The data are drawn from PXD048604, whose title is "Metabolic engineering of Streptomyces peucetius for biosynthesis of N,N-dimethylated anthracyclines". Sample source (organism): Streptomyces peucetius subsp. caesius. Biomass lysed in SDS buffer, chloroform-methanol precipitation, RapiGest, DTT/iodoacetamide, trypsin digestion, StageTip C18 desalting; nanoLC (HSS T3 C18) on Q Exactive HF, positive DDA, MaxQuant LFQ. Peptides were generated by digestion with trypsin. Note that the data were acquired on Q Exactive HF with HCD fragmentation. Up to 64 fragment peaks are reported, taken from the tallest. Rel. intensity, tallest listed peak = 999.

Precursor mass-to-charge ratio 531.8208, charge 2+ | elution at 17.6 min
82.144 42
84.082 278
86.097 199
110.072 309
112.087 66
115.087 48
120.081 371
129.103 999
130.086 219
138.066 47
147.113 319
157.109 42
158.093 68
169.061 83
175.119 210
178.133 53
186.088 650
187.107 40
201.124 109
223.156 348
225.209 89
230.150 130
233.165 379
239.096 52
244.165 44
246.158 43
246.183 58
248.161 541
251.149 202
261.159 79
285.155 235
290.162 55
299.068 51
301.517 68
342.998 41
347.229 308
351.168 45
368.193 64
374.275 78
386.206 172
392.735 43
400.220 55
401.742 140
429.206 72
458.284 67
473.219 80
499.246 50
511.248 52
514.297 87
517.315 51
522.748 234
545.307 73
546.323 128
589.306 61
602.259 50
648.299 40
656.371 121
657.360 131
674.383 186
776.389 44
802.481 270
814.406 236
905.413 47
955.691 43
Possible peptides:
1) FLKQGDKVK (0.99)
Mods: none; Theoretical neutral mass: 1061.6233 Da; Error: +3.5 ppm; Explained intensity: 44%; Observed mass: 1061.627 Da
Fragment matches: imm K-NH3 = 84.08 | imm L/I = 86.10 | imm F = 120.08 | y1-H2O+ = 129.10 | y1-NH3+ = 130.09 | y1+ = 147.11 | a2+ = 233.17 | y2+ = 246.18 | b2+ = 261.16 | y3+ = 374.28 | y7-H2O++ = 392.74 | b7-H2O++ = 400.22 | y7++ = 401.74 | int KQGD = 429.21 | y8++ = 458.28 | b4+ = 517.32 | y5+ = 546.32 | y6-H2O+ = 656.37 | y6-NH3+ = 657.36 | y6+ = 674.38 | y7+ = 802.48